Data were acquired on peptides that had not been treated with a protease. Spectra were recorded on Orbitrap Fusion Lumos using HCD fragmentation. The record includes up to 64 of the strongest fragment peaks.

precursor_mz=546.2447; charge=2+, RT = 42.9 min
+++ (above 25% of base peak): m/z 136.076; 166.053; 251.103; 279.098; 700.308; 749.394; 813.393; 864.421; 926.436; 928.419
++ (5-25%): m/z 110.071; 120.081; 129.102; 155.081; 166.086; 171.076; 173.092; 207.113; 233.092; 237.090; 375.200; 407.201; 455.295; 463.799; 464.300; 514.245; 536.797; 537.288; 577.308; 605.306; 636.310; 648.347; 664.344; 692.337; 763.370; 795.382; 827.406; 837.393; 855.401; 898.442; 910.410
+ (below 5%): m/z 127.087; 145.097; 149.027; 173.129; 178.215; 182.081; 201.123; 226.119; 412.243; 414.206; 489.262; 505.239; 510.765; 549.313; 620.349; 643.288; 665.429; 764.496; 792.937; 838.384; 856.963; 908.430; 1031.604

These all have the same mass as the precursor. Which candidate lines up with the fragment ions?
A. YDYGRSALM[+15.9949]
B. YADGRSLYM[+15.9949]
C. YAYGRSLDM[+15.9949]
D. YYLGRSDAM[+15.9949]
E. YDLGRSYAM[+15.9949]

Pick E, YDLGRSYAM[+15.9949].

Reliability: secure, 99%
Annotation:
immonium Y 136.076
y7 813.393
y8 928.419
y6 700.308
y1 166.053
b2 279.098
y7-64 749.394
a2 251.103
b8 926.436
y8-64 864.421
y6-64 636.310
a8 898.442
y2 237.090
b7 855.401
a7 827.406
prec-64^2+ 514.245
y7-64^2+ 375.200
y2-64 173.092
y7-18 795.382
b6 692.337
y8-18 910.410
a5 577.308
y7^2+ 407.201
b5 605.306
a6 664.344
b7-18 837.393
b8-18 908.430
y5 643.288